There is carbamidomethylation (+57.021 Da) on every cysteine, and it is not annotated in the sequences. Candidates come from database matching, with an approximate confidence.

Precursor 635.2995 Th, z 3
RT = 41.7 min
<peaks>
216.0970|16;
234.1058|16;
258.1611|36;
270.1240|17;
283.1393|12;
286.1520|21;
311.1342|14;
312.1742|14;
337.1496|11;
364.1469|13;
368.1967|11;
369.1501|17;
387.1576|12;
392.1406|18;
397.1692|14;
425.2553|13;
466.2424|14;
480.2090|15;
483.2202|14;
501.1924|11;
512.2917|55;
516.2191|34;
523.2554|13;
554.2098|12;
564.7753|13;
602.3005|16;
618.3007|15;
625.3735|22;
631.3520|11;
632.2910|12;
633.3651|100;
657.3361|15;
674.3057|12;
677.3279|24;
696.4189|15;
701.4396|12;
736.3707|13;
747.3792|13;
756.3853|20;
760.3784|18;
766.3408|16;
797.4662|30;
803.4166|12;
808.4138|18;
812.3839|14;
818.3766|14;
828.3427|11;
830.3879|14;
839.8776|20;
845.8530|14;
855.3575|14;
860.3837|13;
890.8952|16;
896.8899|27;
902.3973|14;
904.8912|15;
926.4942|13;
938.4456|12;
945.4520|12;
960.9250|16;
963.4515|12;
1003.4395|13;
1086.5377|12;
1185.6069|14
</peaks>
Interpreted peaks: 312.17 y2+, 425.26 y3+, 512.29 y4+, 625.37 y5+, 696.42 y6+, 797.47 y7+, 926.49 y8+, 1086.54 y9+, 1185.61 y10+, 657.34 y11++, 392.14 b3+, 818.38 b7+, 812.38 y14-H2O++, 364.15 a3+, 516.22 internal-QQVC
First choice: FDEAQQVCETALSIHR (very likely)
PTMs: only the fixed ones | Theoretical neutral mass: 1902.8894 Da | Mass error: -6.7 ppm | Explained intensity: 26% | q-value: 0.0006 | Measured neutral mass: 1902.877 Da | Order not fixed by the main ion series: F1-E3, A4-Q5, H15-R16

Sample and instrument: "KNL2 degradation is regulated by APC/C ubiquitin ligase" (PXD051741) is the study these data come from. Sample source (organism): Arabidopsis thaliana. The study asks how the kinetochore protein KNL2 is degraded in Arabidopsis and tests the role of the APC/C ubiquitin ligase. Tagged KNL2 was affinity-purified from Arabidopsis suspension cells, and the co-purified proteins were identified by gel-based LC-MS/MS to find interaction partners, including ubiquitin-pathway proteins. Experimental condition: extract: IgG bead affinity purification, in-gel tryptic digest. The enzyme used for digestion was trypsin. Instrument = maXis.